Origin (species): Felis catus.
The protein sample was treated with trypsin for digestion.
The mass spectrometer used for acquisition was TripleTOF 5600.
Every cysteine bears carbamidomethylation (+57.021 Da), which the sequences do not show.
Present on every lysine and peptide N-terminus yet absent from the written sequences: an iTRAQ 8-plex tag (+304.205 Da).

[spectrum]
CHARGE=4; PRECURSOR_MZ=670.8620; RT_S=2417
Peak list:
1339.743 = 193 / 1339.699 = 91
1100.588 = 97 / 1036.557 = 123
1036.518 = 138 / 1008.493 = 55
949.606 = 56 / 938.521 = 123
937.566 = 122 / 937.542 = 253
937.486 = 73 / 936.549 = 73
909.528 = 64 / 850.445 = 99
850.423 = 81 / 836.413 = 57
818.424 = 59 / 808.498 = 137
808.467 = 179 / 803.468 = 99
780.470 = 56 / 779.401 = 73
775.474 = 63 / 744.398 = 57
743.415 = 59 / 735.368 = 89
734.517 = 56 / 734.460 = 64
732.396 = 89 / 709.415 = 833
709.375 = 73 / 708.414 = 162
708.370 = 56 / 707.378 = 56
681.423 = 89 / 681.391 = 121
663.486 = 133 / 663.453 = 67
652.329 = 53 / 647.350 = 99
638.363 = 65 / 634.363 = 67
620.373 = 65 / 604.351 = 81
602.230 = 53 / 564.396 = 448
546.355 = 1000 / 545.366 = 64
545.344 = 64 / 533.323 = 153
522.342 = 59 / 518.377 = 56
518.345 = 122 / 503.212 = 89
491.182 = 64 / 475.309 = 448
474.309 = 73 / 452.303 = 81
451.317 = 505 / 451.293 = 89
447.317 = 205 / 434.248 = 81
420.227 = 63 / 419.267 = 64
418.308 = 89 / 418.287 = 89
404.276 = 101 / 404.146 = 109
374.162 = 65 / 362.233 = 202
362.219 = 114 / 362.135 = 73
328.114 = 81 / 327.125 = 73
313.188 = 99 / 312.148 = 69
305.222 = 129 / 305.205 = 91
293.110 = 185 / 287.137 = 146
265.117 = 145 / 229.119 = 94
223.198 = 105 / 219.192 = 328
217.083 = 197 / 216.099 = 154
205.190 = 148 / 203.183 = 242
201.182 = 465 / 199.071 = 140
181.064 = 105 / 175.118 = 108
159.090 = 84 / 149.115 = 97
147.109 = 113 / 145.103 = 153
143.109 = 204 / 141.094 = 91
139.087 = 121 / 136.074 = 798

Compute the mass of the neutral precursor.
2679.419 Da, from (m/z − 1.00728) × 4.

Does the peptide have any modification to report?
No reportable modification.

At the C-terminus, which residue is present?
Lysine [K].

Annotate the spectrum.
Imm-Y (136.07); internal SQA (287.14); b1 (362.23); a2 (447.32); y1 (451.32); b2 (475.31); b3 (546.36); y2 (564.40); a4 (681.42); b4 (709.42); y4 (734.52); b5 (808.50); a6 (909.53); b6 (937.54); y6 (949.61); b7 (1100.59)

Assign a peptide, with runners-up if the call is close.
1. GLAYVEYESESQASQAVLK | 0.99

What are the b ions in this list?
b1, b2, b3, b4, b5, b6 and b7.